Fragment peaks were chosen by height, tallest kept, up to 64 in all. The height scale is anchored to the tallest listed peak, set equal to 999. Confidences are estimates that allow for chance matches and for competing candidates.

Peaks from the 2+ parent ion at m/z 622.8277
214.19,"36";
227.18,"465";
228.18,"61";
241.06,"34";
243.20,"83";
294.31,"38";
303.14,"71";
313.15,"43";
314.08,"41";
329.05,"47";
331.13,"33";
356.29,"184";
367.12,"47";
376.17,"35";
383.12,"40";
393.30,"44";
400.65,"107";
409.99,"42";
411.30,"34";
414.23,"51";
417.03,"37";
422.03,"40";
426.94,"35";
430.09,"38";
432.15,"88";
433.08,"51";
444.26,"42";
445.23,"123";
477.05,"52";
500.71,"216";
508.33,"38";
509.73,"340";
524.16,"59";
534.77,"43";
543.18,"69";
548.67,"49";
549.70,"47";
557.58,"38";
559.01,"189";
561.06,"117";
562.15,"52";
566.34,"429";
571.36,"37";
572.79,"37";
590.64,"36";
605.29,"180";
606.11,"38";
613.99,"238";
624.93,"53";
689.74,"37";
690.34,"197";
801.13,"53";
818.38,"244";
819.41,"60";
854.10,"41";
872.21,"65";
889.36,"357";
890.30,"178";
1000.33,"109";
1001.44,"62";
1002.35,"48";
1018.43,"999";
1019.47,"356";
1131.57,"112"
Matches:
1) IIEAQEEERK, probability 0.99
PTMs: none | Chemical formula: C52H89N15O20 | Explained intensity: 70% | Protein match: Signal transduction histidine-protein kinase/phosphatase DegS (degS, P13799) | Protein's organism: Bacillus subtilis | Residues whose order the peaks leave open: R9-K10
Peak labels: 303.14 = y2 | 432.15 = y3 | 561.06 = y4 | 690.34 = y5 | 818.38 = y6 | 889.36 = y7 | 445.23 = y7^2 | 1018.43 = y8 | 509.73 = y8^2 | 1131.57 = y9 | 566.34 = y9^2 | 227.18 = b2 | 356.29 = b3 | 414.23 = y3-H2O | 543.18 = y4-H2O | 400.65 = y6-H2O^2 | 500.71 = y8-H2O^2 | 613.99 = precursor-H2O^2 | 562.15 = y4 isotope | 819.41 = y6 isotope | 890.30 = y7 isotope | 1019.47 = y8 isotope

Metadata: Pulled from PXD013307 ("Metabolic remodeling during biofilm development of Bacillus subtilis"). Sample source (organism): Bacillus subtilis subsp. subtilis NCIB 3610 = ATCC 6051 = DSM 10. Conditions of this sample: strain: NCIB 3610; material: pellicle biofilm cells; time: 28 h. Digest: trypsin. Fragmentation = HCD. MS2 resolution: low (0.5 m/z tolerance).